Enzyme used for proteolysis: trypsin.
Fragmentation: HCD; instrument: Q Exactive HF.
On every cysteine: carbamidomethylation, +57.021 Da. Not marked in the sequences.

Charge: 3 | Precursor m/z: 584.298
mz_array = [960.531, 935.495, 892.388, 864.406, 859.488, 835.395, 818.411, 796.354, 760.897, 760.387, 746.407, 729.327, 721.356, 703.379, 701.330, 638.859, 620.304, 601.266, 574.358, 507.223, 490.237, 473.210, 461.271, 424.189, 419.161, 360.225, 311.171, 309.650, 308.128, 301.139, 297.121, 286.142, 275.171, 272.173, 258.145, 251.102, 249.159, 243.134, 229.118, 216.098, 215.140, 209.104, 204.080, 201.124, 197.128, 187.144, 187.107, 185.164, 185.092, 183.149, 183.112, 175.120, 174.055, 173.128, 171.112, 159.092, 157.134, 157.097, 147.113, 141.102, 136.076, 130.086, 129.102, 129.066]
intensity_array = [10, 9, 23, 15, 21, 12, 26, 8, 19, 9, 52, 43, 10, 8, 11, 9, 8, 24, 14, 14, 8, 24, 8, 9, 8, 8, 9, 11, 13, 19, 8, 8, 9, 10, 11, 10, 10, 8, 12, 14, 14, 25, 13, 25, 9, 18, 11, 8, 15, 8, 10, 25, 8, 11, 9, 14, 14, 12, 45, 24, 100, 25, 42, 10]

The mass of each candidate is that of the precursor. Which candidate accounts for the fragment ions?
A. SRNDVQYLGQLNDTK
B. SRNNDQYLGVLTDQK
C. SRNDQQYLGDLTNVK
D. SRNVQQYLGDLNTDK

Answer: C
Matched b and y ions stand at 2 for A, 2 for B, 11 for C and 1 for D.

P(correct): 99%
Annotation:
y1-H2O: 129.102
y1-NH3: 130.086
Y immonium: 136.076
y1: 147.113
int(LGD): 286.142
b5^2+: 301.139
y3: 360.225
y4: 461.271
b4: 473.210
y5: 574.358
b5: 601.266
a6: 701.330
b6: 729.327
y7: 746.407
y8: 859.488
b7: 892.388